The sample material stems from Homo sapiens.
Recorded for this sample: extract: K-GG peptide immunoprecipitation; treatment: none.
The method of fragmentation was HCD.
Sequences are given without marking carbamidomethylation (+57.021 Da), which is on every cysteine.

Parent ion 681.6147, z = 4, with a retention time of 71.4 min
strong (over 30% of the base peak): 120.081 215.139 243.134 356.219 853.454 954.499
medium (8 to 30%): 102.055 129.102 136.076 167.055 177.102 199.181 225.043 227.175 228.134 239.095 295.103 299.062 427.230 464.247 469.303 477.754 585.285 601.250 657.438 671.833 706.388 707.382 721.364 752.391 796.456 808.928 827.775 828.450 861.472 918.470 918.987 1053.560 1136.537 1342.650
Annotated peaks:
y6	706.388
y7	853.454
y7^2+	427.230
y8	954.499
y8^2+	477.754
y9	1053.560
y12	1342.650
y12^2+	671.833
y13^2+	721.364
y20^3+	752.391
y22^3+	827.775
b2	243.134
b3	356.219
b4	469.303
a2	215.139
internal-LL-28	199.181
internal-LL	227.175
internal-NL	228.134
imm E	102.055
imm F	120.081
Match: LELLIDKTENLVDSSVTFKTTSRN
Certainty: 90%
Error: -3.4 ppm
Cleavages seen: 9 of 23
From protein: Vesicle-associated membrane protein 7 (VAMP7, P51809)
Measured neutral mass: 2722.430 Da
Stretches of unproven order: L1-E2, I5-L11, D13-S15, K19-N24